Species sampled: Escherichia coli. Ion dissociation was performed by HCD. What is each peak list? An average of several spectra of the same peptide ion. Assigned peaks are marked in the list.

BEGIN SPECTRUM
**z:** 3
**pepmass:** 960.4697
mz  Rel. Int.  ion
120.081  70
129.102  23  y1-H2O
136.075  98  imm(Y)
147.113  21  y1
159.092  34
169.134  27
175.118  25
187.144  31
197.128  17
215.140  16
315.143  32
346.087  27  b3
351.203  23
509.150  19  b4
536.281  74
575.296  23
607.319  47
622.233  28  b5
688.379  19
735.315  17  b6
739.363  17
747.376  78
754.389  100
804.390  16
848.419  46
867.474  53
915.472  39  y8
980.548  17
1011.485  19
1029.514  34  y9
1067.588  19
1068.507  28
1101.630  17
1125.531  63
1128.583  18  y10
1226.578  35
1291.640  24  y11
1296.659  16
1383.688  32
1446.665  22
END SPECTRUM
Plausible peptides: {"N(deam)DDYLILDAVNNQVYVNPTNEVIDK": "fairly high, 90%"}
Modifications: deamidation on N1 | Calculated mass: 2878.3872 Da | Matched intensity: 26% | Protein: Phosphoenolpyruvate-protein phosphotransferase (ptsI, P08839) | Order not fixed by the main ion series: N1-D3, L7-V14, P18-D24